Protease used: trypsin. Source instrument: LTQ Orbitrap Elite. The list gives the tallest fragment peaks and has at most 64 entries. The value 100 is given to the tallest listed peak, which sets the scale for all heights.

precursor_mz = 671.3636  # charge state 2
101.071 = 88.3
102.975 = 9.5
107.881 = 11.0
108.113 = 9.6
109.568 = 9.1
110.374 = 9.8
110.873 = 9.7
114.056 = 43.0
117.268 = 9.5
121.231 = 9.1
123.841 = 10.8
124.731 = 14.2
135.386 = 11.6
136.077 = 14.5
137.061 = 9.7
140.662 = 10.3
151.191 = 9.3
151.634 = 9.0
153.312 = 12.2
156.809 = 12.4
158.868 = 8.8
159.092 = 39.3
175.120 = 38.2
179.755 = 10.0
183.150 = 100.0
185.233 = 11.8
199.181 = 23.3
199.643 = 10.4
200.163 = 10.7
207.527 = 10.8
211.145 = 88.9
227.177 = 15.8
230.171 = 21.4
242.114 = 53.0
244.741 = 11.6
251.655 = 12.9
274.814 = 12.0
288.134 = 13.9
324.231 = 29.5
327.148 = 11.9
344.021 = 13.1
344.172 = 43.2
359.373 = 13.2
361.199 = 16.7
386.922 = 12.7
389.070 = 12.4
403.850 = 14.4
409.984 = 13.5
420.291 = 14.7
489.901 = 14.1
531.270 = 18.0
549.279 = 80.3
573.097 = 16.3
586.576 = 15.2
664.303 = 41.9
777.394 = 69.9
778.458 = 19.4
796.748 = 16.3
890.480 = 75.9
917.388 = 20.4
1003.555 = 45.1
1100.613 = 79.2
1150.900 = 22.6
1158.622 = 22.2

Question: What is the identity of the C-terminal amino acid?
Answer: Arginine, R.

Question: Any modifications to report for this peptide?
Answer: Yes; acetylation on the N-terminus.

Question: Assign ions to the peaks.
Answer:
175.12: y1 +R
361.20: y2 +W
549.28: y4 +ST
664.30: y5 +D
777.39: y6 +L
890.48: y7 +L
1003.56: y8 +L
1100.61: y9 +P
114.06: b1 +[Acetyl]-A
242.11: b2 +Q
344.17: y2-NH3
531.27: y4-H2O
183.15: internal PL-CO
199.18: internal LL-CO
211.15: internal PL
227.18: internal LL
288.13: internal TW
324.23: internal PLL
101.07: imm. Q
159.09: imm. W

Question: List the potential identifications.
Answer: {"[Acetyl]-AQPLLLDSTWR": "99%"}

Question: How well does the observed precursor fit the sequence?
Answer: Against the calculated m/z of 671.3617, the error is +2.8 ppm.

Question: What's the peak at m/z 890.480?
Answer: m/z 890.480 is assigned as y7, that is, the last 7 residues (LLDSTWR), charge 1+.

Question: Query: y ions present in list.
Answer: y1, y2, y4, y5, y6, y7, y8 and y9.

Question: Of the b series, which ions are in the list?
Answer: b1 and b2.